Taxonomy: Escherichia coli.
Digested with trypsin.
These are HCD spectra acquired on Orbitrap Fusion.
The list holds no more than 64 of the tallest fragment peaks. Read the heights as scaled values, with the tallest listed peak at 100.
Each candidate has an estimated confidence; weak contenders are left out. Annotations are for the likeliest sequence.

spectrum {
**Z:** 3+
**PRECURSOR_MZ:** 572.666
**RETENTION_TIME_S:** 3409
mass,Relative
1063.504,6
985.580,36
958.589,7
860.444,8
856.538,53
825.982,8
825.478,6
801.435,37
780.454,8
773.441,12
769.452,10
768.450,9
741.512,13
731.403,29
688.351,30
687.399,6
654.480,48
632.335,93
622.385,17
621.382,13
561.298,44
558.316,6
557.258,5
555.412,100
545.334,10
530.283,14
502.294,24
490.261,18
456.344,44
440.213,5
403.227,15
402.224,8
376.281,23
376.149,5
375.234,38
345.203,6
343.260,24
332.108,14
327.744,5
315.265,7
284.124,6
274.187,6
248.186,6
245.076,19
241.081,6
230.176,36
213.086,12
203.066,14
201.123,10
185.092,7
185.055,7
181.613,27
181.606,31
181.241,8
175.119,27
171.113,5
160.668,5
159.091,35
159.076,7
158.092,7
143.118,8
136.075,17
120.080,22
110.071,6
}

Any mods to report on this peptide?
Yep: a TMT 6/10/11-plex tag on the N-terminus.

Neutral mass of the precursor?
1714.976 Da; that is (m/z − 1.00728) times 3.

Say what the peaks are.
175.12 y(1) +R; 274.19 y(2) +V; 375.23 y(3) +T; 490.26 y(4) +D; 561.30 y(5) +A; 632.34 y(6) +A; 731.40 y(7) +V; 860.44 y(8) +E; 456.34 b(2) +(+229.16)-II; 555.41 b(3) +V; 654.48 b(4) +V; 741.51 b(5) +S; 856.54 b(6) +D; 985.58 b(7) +E; 158.09 y(1)-NH3; 143.12 int. VA-CO; 171.11 int. VA; 185.06 int. SD-H2O; 201.12 int. TV; 203.07 int. SD; 245.08 int. DE; 332.11 int. SDE

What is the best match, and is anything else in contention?
(+229.16)-IIVVSDEVAADTVR - 0.99

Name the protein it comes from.
PTS system mannose-specific EIIAB component (manX, P69799), residues 191 to 204.

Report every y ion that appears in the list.
y1, y2, y3, y4, y5, y6, y7 and y8.